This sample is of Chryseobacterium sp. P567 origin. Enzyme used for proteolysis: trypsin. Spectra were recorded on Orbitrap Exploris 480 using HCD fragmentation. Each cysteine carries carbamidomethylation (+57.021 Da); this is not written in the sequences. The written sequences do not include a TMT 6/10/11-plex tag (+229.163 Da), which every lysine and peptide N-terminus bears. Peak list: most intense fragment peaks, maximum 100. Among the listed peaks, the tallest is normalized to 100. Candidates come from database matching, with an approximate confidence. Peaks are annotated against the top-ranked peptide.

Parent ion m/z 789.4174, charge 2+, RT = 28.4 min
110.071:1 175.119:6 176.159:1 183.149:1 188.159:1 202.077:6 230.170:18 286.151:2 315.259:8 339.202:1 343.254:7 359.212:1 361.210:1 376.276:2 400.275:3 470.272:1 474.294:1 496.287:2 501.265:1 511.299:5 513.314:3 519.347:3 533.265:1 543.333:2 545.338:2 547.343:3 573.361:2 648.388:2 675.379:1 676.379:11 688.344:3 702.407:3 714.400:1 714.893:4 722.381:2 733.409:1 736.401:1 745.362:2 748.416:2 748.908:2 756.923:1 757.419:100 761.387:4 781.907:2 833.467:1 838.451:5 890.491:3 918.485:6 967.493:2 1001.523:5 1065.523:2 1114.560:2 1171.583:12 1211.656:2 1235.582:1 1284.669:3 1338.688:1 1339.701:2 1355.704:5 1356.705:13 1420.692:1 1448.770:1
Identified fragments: 757.419: parent-CH4SO 2+, 230.170: intact tag, 1171.583: y11-CH4SO, 676.379: b4, 315.259: a1, 343.254: b1, 175.119: y1, 918.485: b7, 1001.523: b8-CH4SO, 838.451: y8-CH4SO, 890.491: a7, 513.314: y4, 400.275: b2, 547.343: b3, 519.347: a3, 496.287: y4-NH3, 967.493: y9-CH4SO, 1065.523: b8, 648.388: a4, 286.151: y2-NH3, 1114.560: y10-CH4SO, 1211.656: b10-CH4SO, 1235.582: y11, 733.409: b5
Candidate peptides:
1) IGFEGGQM(ox)PLQR, probability 0.99
Precursor error: -2.0 ppm
Observed mass: 1576.820 Da
Residues whose order the peaks leave open: G6-Q7, P9-Q11